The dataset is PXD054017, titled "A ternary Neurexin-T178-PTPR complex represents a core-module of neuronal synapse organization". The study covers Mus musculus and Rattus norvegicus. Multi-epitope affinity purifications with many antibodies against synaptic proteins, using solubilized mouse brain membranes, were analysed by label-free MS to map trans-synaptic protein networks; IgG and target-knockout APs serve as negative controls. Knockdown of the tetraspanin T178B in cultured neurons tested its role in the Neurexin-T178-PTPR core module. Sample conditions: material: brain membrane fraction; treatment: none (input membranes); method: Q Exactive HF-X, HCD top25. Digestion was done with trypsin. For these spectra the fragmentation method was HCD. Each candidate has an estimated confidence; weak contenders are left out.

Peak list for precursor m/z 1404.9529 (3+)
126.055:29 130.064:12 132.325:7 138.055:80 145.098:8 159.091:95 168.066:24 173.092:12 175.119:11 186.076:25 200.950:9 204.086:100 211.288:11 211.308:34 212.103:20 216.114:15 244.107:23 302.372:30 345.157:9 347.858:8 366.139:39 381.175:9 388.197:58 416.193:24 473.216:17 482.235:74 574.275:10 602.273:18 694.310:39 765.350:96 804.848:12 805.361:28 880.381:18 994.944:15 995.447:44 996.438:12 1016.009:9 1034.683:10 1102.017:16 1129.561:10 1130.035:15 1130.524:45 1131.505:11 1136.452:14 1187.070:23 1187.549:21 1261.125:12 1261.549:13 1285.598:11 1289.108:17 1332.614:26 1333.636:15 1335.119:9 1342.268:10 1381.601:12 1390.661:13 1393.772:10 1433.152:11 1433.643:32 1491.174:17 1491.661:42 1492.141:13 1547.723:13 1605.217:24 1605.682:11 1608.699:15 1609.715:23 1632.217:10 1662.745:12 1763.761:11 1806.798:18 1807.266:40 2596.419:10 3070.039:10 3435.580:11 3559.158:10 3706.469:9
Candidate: ATGWWSSDDNLDSDSGFLGGRPPGEPGGPFC[Carbamidomethyl]LDAPDGSYR
Posterior probability: 0.90
Not ruled out: -
Modifications: carbamidomethylation on C31; Calculated mass: 4211.8192 Da; Precursor error: +4.2 ppm; Matched intensity: 36%; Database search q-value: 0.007; Order taken from the database: A1-T2, G3-W4, S6-D12, S13-R21, P22-E25, P26-L32, P35-D36, G37-Y39
Ions assigned:
  175.12 y1
  482.24 y4
  694.31 y6
  765.35 y7
  880.38 y8
  1608.70 y15
  804.85 y15++
  994.94 y19++
  1433.15 y28++
  173.09 b2
  416.19 b4
  602.27 b5
  1136.45 y10-NH3
  212.10 b3-H2O
  145.10 a2
  388.20 a4
  574.28 a5
  345.16 internal TGW
  381.18 internal PPGE
  159.09 Imm-W
  1433.64 y28++ isotope
  1609.72 y15 isotope